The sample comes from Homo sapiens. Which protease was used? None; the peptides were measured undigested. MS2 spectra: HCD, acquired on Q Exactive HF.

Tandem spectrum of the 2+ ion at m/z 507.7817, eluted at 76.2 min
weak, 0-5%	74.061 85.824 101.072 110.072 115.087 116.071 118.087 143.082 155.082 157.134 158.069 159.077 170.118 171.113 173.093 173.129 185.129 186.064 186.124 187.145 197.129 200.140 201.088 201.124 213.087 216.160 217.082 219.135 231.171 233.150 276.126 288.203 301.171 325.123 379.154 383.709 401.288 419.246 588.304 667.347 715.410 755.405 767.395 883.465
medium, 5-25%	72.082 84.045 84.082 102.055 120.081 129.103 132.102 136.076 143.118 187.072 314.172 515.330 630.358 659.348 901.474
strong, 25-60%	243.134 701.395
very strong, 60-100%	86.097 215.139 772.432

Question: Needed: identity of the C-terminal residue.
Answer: Leucine or isoleucine (L/I)

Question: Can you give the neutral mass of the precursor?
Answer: Applying (m/z − 1.00728) × 2 yields 1013.549 Da.

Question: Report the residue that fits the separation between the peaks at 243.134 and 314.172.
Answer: With a residue mass of 71.037, alanine (A) matches the gap of 71.038.

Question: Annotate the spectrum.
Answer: y1 +L at 132.102; y2 +R at 288.203; y3 +L at 401.288; y4 +N at 515.330; y5 +D at 630.358; y6 +A at 701.395; y7 +A at 772.432; y8 +E at 901.474; b2 +LE at 243.134; b3 +A at 314.172; b8 at 883.465; y7-17 at 755.405; a2 at 215.139; AA-28 internal at 115.087; AA internal at 143.082; AD-28 internal at 159.077; EA-28 internal at 173.093; AD internal at 187.072; EA internal at 201.088; immonium E-18 at 84.045; immonium L/I at 86.097; immonium E at 102.055

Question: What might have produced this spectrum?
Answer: LEAADNLRL (0.99)

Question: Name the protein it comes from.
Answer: Multifunctional methyltransferase subunit TRM112-like protein (TRMT112, Q9UI30), residues 55 to 63.

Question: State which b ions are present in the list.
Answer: b2, b3 and b8.

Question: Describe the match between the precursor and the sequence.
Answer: Error in ppm: -1.7 (calculated m/z 507.7826).